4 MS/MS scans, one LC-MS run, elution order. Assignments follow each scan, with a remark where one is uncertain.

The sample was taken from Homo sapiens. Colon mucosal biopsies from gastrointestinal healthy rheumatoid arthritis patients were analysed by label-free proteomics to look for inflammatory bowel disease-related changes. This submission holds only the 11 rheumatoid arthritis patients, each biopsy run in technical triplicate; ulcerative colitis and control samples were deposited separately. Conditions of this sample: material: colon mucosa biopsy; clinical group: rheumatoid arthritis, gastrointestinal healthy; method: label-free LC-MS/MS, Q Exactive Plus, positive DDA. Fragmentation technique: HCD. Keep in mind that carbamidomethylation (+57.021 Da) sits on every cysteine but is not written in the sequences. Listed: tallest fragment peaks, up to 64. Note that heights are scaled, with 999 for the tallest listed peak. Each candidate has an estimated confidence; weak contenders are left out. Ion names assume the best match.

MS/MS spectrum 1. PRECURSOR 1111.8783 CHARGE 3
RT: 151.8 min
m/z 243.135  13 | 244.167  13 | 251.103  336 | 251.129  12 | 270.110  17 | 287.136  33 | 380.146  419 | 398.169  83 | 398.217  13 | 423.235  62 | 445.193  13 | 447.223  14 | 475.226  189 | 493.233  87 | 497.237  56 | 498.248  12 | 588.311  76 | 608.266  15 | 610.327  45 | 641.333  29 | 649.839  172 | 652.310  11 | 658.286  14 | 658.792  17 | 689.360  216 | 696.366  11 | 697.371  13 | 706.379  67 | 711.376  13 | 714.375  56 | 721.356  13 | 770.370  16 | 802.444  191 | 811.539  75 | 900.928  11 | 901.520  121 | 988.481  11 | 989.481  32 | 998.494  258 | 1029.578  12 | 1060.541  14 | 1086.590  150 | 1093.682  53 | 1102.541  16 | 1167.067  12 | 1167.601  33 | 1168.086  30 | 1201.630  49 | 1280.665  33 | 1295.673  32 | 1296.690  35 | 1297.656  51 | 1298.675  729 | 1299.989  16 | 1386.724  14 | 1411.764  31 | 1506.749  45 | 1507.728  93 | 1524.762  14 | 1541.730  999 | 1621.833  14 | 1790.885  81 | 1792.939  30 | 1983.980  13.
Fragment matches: 1298.675: y12, 380.146: SYE internal, 251.103: SY internal, 689.360: y6, 802.444: y7, 475.226: y4, 649.839: y12^2+, 1086.590: y10, 901.520: y8, 493.233: SYEL internal, 398.169: PDGQ internal, 1790.885: y16, 588.311: y5, 706.379: y13^2+, 497.237: PDGQV internal, 1201.630: y11, 1506.749: b28-H2O^2+, 1280.665: y12-H2O, 287.136: y2-NH3, 1411.764: y13, 641.333: y12-NH3^2+, 270.110: PDG internal, 243.135: EL internal, 697.371: y13-H2O^2+, 1029.578: y9
Rank 1: (carb)-QEMVRAAASSSPERSYELPDGQVITIGNER
Match probability: 90%
Could also be: nothing close
Molecular formula: C138H225N43O51S | Calculated mass: 3332.6055 Da | Neutral mass: 3332.613 Da

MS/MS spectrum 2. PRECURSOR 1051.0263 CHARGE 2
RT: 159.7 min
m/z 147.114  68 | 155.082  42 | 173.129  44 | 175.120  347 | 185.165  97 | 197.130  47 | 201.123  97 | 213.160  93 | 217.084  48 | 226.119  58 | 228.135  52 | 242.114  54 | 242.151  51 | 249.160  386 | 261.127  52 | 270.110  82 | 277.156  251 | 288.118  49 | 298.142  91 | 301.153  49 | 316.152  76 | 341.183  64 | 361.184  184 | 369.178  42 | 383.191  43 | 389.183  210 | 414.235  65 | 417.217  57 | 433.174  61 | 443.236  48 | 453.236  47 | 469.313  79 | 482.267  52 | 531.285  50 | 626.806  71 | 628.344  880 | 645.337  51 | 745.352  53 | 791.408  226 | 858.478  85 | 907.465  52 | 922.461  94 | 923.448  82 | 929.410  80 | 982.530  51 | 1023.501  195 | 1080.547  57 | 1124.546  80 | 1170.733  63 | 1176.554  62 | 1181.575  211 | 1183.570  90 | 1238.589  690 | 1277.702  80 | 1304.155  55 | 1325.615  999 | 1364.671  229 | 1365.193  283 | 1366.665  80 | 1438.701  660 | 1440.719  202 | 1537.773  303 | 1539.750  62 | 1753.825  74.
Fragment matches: 1325.615: y13, 628.344: y6, 1238.589: y12, 1438.701: y14, 249.160: a2, 175.120: y1, 1537.773: y15, 277.156: b2, 791.408: y7, 1181.575: y11, 1023.501: y9, 361.184: y3, 185.165: VL-CO internal, 201.123: TV internal, 213.160: VL internal, 298.142: N(deam)TV-H2O internal, 270.110: AN(deam)T-H2O internal, 1124.546: y10, 316.152: N(deam)TV internal, 261.127: YP internal, 242.151: GIA internal, 531.285: y5, 288.118: AN(deam)T internal, 217.084: N(deam)T internal, 173.129: TV-CO internal, 155.082: PG internal
Rank 1: LYAN(deam)TVLSGGTTMYPGIADR
Match probability: 70%
Could also be: LYANTVLSGGTTMYPGIADR isolated at M+1, probability 30%
A deamidated peptide is hard to tell from a heavier isotope of the unmodified one.
Neutral mass: 2100.038 Da

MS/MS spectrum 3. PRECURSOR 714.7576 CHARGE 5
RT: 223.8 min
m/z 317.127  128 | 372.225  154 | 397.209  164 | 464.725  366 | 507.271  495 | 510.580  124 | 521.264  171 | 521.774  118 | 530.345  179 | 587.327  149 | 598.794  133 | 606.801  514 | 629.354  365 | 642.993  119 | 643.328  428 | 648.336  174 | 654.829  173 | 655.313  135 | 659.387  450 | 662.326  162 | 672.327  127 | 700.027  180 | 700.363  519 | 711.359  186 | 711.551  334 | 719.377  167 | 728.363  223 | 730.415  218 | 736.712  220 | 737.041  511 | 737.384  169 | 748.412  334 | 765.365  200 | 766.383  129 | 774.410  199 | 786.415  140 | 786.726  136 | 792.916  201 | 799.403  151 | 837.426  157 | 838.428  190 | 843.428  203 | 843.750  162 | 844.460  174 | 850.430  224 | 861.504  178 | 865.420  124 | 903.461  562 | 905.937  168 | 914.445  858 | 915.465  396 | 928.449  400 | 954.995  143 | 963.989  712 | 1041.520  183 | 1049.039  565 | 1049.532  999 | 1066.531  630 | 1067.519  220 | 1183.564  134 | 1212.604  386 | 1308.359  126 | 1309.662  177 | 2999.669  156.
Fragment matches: 914.445: y14^2+, 963.989: y15^2+, 1066.531: y8, 903.461: y7, 659.387: y5, 1067.519: b18^2+, 774.410: y6, 711.359: precursor-NH3^5+, 530.345: y4, 654.829: y10^2+, 905.937: y14-NH3^2+, 954.995: y15-H2O^2+, 642.993: y15^3+
Rank 1: RGRLDSELRGM(ox)QDLVEDFKNKYEDEINKR
Match probability: 90%
Could also be: nothing close
Molecular formula: C150H245N47O52S | Calculated mass: 3568.7692 Da | Neutral mass: 3568.752 Da

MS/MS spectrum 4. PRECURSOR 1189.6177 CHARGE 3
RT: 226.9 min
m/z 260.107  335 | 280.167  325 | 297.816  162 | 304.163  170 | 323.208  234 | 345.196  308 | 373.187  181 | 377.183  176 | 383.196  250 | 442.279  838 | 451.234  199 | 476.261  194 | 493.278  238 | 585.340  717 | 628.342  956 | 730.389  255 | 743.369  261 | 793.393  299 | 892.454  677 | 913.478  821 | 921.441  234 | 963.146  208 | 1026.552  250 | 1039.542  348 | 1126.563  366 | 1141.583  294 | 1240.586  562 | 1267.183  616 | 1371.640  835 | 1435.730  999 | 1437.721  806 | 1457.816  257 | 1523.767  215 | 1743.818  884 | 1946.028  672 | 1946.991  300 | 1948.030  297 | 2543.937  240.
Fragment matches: 1435.730: b26-H2O^2+, 1743.818: y15, 442.279: b7-H2O^2+, 1371.640: y11, 892.454: y7, 1240.586: y10, 1126.563: y9, 260.107: AMG internal, 793.393: y6, 451.234: y3, 304.163: y2
Rank 1: (ac)-YKVLKQVHPDTGISSKAMGIMNSFVNDIFER
Match probability: 90%
Could also be: nothing close
Molecular formula: C159H252N42O47S2 | Calculated mass: 3565.8061 Da | Neutral mass: 3565.831 Da